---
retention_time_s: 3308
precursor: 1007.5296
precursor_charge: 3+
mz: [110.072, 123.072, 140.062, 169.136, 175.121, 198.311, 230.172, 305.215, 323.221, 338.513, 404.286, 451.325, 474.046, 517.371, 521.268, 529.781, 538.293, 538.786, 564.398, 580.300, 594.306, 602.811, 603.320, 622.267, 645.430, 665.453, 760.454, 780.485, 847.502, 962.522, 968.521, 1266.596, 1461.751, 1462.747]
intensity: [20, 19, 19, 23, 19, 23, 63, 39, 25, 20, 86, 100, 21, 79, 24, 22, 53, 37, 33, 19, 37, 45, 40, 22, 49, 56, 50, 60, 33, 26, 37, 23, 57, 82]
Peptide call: (tmtpro)-VIQDSNNELLEPVC(cam)HQLFELYR 0.90
Theoretical neutral mass: 3019.5398 Da
Intensity explained: 42%
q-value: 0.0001
Protein: Hyccin 2 (Hycc2, Q8C729)
Protein positions: 44-65
Protein's organism: Mus musculus
Observed mass: 3019.567 Da
Order not shown by the fragments: N6-E11, P12-H15, Q16-F18, E19-Y21
Fragment annotation:
m/z 175.12: y1
m/z 580.30: y4
m/z 968.52: y7
m/z 1461.75: y11
m/z 404.29: b1
m/z 517.37: b2
m/z 645.43: b3
m/z 760.45: b4
m/z 847.50: b5
m/z 110.07: H immonium
m/z 305.22: intact tag
m/z 1462.75: y11 M+1

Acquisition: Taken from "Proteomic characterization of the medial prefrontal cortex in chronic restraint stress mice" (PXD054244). Species of origin: Mus musculus. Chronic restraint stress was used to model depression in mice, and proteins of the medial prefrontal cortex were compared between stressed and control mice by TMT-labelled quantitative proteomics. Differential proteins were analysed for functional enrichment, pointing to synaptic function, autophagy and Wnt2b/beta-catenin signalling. Sample conditions: material: medial prefrontal cortex. The protein sample was treated with trypsin for digestion. Analysis was carried out on Orbitrap Fusion Lumos.